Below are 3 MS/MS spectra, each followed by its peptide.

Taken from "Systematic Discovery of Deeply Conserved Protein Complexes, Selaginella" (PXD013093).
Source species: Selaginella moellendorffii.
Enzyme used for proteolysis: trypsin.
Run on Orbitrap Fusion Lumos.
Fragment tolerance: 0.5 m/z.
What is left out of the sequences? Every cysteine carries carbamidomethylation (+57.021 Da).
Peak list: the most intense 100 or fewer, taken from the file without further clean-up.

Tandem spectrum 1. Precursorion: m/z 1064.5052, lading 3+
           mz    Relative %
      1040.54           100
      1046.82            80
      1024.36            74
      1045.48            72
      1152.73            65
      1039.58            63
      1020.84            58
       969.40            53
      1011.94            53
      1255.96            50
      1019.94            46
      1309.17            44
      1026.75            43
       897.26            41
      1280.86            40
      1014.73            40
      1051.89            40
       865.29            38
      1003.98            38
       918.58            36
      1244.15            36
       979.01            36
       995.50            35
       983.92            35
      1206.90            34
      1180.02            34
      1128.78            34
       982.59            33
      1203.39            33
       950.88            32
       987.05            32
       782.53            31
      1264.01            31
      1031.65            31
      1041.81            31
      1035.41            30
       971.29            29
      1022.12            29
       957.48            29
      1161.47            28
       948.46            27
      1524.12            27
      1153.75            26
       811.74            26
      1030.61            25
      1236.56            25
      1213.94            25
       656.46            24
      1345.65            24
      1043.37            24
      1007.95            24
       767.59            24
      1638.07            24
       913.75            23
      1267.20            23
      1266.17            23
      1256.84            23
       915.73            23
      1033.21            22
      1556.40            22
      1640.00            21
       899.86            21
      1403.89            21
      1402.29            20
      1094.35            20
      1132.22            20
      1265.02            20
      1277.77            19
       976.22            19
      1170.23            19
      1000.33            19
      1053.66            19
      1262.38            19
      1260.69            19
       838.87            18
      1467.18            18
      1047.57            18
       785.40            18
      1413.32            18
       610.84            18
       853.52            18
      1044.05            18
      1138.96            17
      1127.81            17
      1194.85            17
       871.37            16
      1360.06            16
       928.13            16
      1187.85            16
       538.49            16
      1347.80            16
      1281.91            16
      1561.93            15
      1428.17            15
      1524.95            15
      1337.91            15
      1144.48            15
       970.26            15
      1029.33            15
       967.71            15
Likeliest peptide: KIEDAVEQTIQWLDQNQLGEADEFEDK, high
Matched intensity: 24%
Source protein: Uncharacterized protein (SELMODRAFT_187834, D8RBE2)
Residues: 573-599
Protein's organism: Selaginella moellendorffii
Observed mass: 3190.494 Da
Interpreted peaks: 538.49 -> y4, 782.53 -> y6, 853.52 -> y7, 982.59 -> y8, 1039.58 -> y9, 1152.73 -> y10, 1280.86 -> y11, 969.40 -> y16(2+), 1033.21 -> y17(2+), 656.46 -> b6, 913.75 -> b8, 1014.73 -> b9, 1127.81 -> b10, 1255.96 -> b11, 899.86 -> b15(2+), 1020.84 -> b17(2+), 1170.23 -> b20(2+), 767.59 -> b7-H2O, 1153.75 -> y10 M+1, 1256.84 -> b11 M+1, 1281.91 -> y11 M+1

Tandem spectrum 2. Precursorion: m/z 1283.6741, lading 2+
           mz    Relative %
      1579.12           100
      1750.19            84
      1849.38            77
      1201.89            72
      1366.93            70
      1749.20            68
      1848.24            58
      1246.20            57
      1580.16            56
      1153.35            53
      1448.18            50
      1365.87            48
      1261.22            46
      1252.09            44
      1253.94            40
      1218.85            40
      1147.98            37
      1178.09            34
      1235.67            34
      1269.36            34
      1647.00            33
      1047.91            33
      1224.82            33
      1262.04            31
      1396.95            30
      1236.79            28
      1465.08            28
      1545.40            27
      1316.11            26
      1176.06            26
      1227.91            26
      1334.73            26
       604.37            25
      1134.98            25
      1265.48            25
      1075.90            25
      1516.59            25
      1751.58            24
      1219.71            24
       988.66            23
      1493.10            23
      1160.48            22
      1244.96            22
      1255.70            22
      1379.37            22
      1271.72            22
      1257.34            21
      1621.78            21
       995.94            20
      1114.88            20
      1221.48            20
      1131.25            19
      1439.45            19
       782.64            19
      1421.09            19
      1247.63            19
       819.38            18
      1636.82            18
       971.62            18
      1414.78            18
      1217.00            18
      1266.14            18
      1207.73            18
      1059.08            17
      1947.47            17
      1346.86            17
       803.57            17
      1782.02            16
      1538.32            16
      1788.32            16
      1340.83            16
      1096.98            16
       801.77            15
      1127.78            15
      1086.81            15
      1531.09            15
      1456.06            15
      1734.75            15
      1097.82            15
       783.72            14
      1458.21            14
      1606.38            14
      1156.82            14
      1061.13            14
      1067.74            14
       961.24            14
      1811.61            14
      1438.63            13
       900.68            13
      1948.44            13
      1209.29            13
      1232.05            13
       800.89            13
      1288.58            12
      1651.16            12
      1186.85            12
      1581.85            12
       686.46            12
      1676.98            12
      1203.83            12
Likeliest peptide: SYGVNVVVGINVFATDTEAELAAVK, fairly high
Matched intensity: 30%
Observed mass: 2565.334 Da
Interpreted peaks: 1147.98 -> y11, 1218.85 -> y12, 1365.87 -> y13, 1465.08 -> y14, 1579.12 -> y15, 1749.20 -> y17, 1848.24 -> y18, 1947.47 -> y19, 988.66 -> b10, 1201.89 -> b12, 801.77 -> b8-NH3, 971.62 -> b10-NH3, 1219.71 -> y12 M+1, 1580.16 -> y15 M+1, 1750.19 -> y17 M+1, 1849.38 -> y18 M+1, 1948.44 -> y19 M+1

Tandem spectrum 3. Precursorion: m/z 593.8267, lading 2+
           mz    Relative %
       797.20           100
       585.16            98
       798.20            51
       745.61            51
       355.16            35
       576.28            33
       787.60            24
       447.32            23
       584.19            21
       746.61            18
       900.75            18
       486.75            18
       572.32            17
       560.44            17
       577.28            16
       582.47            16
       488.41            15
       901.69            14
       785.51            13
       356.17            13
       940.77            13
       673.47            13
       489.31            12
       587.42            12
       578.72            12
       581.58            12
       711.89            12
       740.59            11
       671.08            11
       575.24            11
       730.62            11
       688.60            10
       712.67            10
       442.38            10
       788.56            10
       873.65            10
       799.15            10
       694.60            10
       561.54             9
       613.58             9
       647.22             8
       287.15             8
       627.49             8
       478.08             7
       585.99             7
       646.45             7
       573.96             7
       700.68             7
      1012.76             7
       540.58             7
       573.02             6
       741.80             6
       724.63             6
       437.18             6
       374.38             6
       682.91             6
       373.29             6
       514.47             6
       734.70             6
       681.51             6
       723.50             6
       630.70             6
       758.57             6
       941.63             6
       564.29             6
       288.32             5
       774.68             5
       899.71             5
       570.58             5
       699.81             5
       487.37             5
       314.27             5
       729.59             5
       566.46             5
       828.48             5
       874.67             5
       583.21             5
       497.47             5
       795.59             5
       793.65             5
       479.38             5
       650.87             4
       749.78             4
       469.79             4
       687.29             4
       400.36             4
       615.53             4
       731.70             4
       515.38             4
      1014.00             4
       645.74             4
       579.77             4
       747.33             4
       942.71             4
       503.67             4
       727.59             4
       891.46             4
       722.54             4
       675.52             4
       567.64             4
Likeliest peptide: VDVQGTVEAIR, high
Matched intensity: 24%
Observed mass: 1185.639 Da
Interpreted peaks: 488.41 -> y4, 587.42 -> y5, 688.60 -> y6, 745.61 -> y7, 873.65 -> y8, 314.27 -> b3, 442.38 -> b4, 828.48 -> b8, 1012.76 -> b10, 727.59 -> y7-H2O, 582.47 -> b6-H2O, 681.51 -> b7-H2O, 585.16 -> prec-H2O(2+), 746.61 -> y7 M+1, 874.67 -> y8 M+1